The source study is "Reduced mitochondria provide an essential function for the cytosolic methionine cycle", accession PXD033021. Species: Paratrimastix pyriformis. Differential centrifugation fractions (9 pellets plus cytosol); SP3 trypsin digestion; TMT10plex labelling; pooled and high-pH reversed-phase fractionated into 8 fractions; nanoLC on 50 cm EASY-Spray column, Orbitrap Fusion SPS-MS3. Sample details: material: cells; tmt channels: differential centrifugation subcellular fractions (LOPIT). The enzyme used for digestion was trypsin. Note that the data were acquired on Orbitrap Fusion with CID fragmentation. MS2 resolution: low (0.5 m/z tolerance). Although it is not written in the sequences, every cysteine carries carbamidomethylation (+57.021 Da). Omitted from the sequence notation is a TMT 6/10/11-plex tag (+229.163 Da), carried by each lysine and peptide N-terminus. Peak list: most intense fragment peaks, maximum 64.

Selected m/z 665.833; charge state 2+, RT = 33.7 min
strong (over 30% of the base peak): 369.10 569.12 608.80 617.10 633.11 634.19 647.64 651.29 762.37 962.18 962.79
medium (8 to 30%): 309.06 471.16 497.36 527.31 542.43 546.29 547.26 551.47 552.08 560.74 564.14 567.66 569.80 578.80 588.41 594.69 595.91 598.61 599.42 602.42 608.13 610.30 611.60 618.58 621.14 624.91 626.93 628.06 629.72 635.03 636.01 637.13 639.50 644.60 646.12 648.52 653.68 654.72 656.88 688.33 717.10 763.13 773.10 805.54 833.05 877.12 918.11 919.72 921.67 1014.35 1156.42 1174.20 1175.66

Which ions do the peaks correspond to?
- y3, 369.10
- y6, 762.37
- y7, 877.12
- y8, 1014.35
- b3, 569.12
- b6, 962.18
- b8, 1156.42
- precursor-H2O^2+, 656.88

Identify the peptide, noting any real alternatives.
1) SHDYTEPPR (confidence 0.99)

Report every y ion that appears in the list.
y3, y6, y7 and y8.

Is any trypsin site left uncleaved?
No.